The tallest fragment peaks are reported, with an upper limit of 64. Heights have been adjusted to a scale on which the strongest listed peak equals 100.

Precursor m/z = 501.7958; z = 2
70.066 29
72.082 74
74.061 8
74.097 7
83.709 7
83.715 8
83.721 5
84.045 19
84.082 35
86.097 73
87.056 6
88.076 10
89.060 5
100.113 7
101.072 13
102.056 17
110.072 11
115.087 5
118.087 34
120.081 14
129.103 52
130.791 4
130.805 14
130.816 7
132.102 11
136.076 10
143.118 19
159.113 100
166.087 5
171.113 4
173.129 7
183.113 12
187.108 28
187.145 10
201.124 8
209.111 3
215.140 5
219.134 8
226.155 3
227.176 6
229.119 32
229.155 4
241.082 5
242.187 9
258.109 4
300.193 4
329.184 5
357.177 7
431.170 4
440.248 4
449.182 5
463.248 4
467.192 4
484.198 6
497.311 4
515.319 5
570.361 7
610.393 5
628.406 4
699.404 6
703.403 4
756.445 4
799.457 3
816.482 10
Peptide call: SVLKSIQEV (high)
Mods: none; Elemental formula: C44H79N11O15; Mass error: +1.3 ppm; Share of listed intensity explained: 61%; Bonds covered: 5 of 8; Measured neutral mass: 1001.577 Da; Stretches of unproven order: S1-V2, K4-S5, Q7-E8
Identified fragments: 159.113 a2 | 72.082 immonium V | 86.097 immonium L/I | 84.082 immonium K-NH3 | 118.087 y1 | 229.119 y2-H2O | 187.108 b2 | 84.045 immonium E-H2O | 102.056 immonium E | 101.072 immonium Q | 183.113 internal-SI-H2O | 816.482 y7 | 242.187 internal-LK | 201.124 internal-SI | 173.129 internal-SI-CO | 357.177 y3-H2O | 610.393 b6-H2O | 329.184 internal-SIQ | 515.319 b5 | 703.403 y6 | 497.311 b5-H2O | 258.109 internal-QE | 628.406 b6 | 300.193 b3 | 799.457 y7-NH3

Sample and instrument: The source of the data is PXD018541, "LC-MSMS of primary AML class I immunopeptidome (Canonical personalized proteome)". The sample material stems from Homo sapiens. Conditions of this sample: material: leukemic blasts; clinical group: acute myeloid leukemia; extract: MHC class I peptides. Digestion enzyme: none used. The mass spectrometer used for acquisition was Q Exactive HF.